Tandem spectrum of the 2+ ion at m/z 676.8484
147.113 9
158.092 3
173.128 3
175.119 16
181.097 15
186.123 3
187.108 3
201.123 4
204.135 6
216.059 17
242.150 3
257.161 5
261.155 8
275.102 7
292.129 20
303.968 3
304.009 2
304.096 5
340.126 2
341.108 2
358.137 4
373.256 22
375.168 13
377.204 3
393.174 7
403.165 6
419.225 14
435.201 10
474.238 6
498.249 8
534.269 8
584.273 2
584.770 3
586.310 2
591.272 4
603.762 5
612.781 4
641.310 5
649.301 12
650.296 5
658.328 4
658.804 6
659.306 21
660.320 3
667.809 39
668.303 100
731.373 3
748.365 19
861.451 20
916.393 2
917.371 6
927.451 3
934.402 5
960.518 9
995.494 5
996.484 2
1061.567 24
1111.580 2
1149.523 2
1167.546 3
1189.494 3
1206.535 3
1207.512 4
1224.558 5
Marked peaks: 147.113 = y(1) | 435.201 = y(3) | 534.269 = y(4) | 649.301 = y(5) | 748.365 = y(6) | 861.451 = y(7) | 960.518 = y(8) | 1061.567 = y(9) | 292.129 = b(2) | 393.174 = b(3) | 257.161 = y(2)-H2O | 586.310 = y(10)-H2O²⁺ | 275.102 = b(2)-NH3 | 375.168 = b(3)-H2O | 474.238 = b(4)-H2O
Suggested sequence: YQTVIVDVC(cam)QK (confidence 0.99)
Modified residues: carbamidomethylation on C9; Molecular formula: C59H97N15O19S; Theoretical neutral mass: 1351.6806 Da; Cleavages seen: 8 of 10; Protein's organism: Bos taurus; Observed mass: 1351.682 Da

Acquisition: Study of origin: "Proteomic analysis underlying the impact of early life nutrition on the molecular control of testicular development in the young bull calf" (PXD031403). The analysed material came from Bos taurus. Digested with trypsin. Fragmentation: HCD; instrument: Q Exactive.